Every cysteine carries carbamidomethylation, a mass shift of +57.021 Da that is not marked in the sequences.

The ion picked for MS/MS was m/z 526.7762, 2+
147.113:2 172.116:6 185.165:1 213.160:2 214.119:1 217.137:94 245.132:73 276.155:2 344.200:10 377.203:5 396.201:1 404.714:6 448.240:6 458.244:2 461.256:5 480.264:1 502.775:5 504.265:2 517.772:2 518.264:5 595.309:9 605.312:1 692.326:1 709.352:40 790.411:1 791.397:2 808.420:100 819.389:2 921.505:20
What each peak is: y1 (147.113); y2 (276.155); y3 (377.203); y4 (448.240); y5 (595.309); y6 (709.352); y7 (808.420); y7^2 (404.714); y8 (921.505); y8^2 (461.256); b2 (245.132); b3 (344.200); b4 (458.244); b5 (605.312); y6-NH3 (692.326); y7-H2O (790.411); y7-NH3 (791.397); y7-NH3^2 (396.201); a2 (217.137); p-H2O^2 (517.772); p-NH3^2 (518.264); internal LV-CO (185.165); internal LV (213.160); internal VN (214.119)
Leading candidate: MLVNFATEK (very high)
Mods: none | Chemical formula: C47H77N11O14S | Calculated monoisotopic mass: 1051.5372 Da | Precursor mass error: +0.6 ppm | Share of listed intensity explained: 96% | Observed mass: 1051.538 Da

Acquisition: Sample details: run type: standard. Spectra were acquired by HCD fragmentation. Source: synthetic peptides.